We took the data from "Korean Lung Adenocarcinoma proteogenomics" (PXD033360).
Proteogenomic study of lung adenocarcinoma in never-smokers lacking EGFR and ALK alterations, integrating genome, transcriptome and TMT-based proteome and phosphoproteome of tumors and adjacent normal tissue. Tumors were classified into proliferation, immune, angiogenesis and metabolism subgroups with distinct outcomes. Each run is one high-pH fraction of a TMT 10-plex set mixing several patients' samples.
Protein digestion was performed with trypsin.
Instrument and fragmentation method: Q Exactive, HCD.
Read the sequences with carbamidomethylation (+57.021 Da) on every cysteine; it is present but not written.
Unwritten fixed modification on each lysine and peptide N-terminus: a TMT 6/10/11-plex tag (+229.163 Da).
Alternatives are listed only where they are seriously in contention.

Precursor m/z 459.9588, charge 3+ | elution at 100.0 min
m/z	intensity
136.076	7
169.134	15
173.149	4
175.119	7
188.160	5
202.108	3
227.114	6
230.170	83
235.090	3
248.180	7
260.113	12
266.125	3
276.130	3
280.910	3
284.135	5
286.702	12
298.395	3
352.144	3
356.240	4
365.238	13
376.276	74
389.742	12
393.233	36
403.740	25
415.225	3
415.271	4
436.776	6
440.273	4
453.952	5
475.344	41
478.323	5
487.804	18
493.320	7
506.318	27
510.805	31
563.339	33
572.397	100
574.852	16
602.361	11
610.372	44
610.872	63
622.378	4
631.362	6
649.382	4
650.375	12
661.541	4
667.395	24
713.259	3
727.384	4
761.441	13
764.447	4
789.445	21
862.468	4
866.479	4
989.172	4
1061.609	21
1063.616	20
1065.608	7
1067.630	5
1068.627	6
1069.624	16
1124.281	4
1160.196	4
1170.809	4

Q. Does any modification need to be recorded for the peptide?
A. No, nothing to report.

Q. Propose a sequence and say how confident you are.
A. YLGSRPVK
Conf.: 0.99

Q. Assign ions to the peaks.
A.
| m/z | ion |
|---|---|
| 376.28 | y1 |
| 475.34 | y2 |
| 572.40 | y3 |
| 286.70 | y3^2+ |
| 436.78 | y6^2+ |
| 493.32 | y7^2+ |
| 393.23 | b1 |
| 506.32 | b2 |
| 563.34 | b3 |
| 650.38 | b4 |
| 403.74 | b5^2+ |
| 356.24 | y4-NH3^2+ |
| 789.45 | b5-NH3 |
| 365.24 | a1 |
| 478.32 | a2 |
| 622.38 | a4 |
| 453.95 | precursor-H2O^3+ |
| 136.08 | Y immonium |
| 230.17 | cleaved tag |

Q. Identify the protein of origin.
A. Splicing factor 3B subunit 3 (SF3B3, Q15393), residues 693 to 700.

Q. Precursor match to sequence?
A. The calculated value is m/z 459.9588, and the resulting error is 0.0 ppm.

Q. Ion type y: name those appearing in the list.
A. y1, y2, y3, y6 and y7.